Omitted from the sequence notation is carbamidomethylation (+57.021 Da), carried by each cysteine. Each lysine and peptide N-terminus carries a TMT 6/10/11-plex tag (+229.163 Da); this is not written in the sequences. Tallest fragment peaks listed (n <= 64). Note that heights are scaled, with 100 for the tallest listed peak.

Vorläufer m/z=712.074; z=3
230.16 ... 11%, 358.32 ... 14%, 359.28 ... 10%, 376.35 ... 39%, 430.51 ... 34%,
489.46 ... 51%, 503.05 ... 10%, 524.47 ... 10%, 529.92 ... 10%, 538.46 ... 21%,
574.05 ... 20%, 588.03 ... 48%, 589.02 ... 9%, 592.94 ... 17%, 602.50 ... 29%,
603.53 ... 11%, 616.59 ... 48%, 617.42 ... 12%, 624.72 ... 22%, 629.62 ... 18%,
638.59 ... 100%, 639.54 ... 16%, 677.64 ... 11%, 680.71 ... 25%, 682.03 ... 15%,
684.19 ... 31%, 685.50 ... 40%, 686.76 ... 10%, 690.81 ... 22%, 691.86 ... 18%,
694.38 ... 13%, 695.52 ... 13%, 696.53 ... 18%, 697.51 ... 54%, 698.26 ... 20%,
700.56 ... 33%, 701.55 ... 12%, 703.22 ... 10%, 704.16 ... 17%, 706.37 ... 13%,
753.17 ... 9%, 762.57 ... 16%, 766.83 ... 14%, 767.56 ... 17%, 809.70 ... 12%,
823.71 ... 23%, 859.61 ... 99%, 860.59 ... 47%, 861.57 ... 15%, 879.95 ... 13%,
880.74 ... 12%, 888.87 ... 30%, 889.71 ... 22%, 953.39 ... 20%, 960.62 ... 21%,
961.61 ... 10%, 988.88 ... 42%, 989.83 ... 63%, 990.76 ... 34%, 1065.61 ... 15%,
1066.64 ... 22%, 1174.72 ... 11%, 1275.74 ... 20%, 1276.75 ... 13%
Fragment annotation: {"638.59": "b9 2+", "859.61": "y5", "489.46": "y2", "588.03": "b8 2+", "860.59": "y5 isotope", "685.50": "a4", "376.35": "y1", "430.51": "y5 2+", "888.87": "y13 2+", "602.50": "y3", "823.71": "b12 2+", "538.46": "b7 2+", "960.62": "y6", "1275.74": "b9", "592.94": "y13 3+", "762.57": "y4", "358.32": "y1-H2O", "766.83": "b11 2+", "695.52": "b4-H2O", "706.37": "prec-H2O 3+", "1276.75": "b9 isotope", "1174.72": "b8", "603.53": "y3 isotope", "961.61": "y6 isotope", "503.05": "b6 2+"}
Rank 1: ETRPYQAVTPCILK 0.99
Modifications: only the fixed ones | Formula: C90[13C]8H162N22[15N]2O26S | Intensity explained: 48% | Bonds covered: 9 of 13 | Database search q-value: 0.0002 | Source protein: Protein TASOR 2 (TASOR2, Q5VWN6) | Protein's organism: Homo sapiens | Order not fixed by the main ion series: T2-Q6

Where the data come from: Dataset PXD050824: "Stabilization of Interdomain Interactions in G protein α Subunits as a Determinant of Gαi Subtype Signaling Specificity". Sample organism: Homo sapiens. For digestion, trypsin was used. For these measurements the instrument was Orbitrap Fusion and fragmentation was done by CID. Fragment masses are of low resolution, good to about 0.5 m/z.